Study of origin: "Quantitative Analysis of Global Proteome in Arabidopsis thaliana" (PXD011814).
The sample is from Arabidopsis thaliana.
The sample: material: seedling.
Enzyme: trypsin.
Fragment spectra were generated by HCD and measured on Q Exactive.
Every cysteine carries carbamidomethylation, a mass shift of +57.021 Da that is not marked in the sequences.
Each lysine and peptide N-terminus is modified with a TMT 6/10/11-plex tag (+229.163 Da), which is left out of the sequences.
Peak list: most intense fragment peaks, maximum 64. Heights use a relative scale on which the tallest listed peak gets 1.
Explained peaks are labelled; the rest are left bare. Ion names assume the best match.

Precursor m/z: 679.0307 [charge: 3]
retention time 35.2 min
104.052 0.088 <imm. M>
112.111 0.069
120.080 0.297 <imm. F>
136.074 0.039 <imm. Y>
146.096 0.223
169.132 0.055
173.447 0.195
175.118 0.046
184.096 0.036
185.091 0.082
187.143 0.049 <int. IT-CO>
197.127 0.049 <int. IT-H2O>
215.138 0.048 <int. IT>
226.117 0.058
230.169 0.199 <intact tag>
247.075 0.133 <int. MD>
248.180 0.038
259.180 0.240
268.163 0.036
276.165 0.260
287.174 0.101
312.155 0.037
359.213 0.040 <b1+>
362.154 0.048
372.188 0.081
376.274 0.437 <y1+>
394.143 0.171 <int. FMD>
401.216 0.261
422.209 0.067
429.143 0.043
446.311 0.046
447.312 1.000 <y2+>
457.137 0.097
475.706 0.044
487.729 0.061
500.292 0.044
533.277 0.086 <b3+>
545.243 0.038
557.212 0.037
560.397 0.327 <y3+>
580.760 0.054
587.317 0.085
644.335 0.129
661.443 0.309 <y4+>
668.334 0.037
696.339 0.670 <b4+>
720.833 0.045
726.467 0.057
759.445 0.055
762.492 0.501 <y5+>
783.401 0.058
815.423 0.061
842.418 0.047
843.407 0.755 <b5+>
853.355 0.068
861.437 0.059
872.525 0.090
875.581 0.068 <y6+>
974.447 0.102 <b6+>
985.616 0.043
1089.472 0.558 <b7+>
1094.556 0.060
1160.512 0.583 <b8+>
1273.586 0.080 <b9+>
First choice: ESSYFMDAITTLAK, 99%
Modifications: only the fixed ones | Molecular formula: C86[13C]8H149N17[15N]2O28S | Calculated monoisotopic mass: 2034.0749 Da | Mass error: -2.3 ppm | Share of listed intensity explained: 67% | Observed mass: 2034.070 Da